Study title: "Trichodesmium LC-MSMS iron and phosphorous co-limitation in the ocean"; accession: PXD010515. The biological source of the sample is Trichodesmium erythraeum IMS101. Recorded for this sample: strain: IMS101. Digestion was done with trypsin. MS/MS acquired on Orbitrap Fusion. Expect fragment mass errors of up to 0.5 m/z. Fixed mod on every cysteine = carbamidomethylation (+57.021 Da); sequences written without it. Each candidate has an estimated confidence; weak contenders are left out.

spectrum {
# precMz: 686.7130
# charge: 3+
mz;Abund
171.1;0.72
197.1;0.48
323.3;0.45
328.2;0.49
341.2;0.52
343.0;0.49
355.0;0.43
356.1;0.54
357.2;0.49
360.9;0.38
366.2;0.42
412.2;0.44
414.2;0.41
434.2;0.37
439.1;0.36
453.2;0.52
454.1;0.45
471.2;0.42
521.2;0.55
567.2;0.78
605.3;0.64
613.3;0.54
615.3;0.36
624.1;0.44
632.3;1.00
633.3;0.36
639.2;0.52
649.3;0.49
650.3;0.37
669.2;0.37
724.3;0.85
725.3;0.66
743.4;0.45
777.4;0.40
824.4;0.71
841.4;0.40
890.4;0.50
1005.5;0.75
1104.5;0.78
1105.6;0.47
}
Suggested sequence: QINDLASVIVDLQQFINK
Match confidence: high, 99%
Close rivals: n/a
PTMs: none
Elemental formula: C92H152N24O29
Precursor error: +0.7 ppm
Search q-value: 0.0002
From protein: Uncharacterized protein (Tery_2351, Q112K3)
Position in protein: 149-166
Taxon: Trichodesmium erythraeum
Observed mass: 2057.117 Da
Fragment matches: 328.2 a3, 356.1 b3 or y3-H2O, 471.2 b4, 521.2 y4, 632.3 b12-H2O++ or y5-NH3, 649.3 y5, 724.3 b7-H2O, 777.4 y6, 841.4 b8, 890.4 y7, 1005.5 y8, 1104.5 y9, 1105.6 y9 M+1